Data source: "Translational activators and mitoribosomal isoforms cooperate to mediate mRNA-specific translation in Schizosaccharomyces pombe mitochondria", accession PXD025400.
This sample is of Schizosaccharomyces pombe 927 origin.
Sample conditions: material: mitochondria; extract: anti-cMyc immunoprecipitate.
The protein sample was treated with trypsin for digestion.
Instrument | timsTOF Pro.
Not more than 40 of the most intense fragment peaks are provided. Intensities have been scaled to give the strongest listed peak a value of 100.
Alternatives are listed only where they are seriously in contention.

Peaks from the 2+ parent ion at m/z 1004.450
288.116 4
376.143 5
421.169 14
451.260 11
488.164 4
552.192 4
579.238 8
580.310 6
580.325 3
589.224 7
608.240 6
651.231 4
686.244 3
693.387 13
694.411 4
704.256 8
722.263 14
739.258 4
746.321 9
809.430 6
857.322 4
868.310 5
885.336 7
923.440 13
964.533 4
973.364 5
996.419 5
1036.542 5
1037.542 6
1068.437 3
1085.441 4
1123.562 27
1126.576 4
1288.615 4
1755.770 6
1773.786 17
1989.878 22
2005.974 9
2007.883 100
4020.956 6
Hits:
* FSGEGEDYSLDDLEYLR (confidence 0.99)
Modified residues: none | Formula: C88H126N20O34 | Calculated monoisotopic mass: 2006.8745 Da | Bond coverage: 9 of 16 | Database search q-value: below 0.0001 | Species: Schizosaccharomyces pombe
Fragment matches: 2007.88 parent; 1123.56 y9; 1773.79 y15; 722.26 b7; 421.17 b4; 923.44 y7; 693.39 y5; 451.26 y3; 704.26 b7-H2O; 589.22 b6-H2O; 885.34 b8; 580.31 y4; 1755.77 y15-H2O; 1037.54 y8 M+1; 1036.54 y8; 1085.44 b10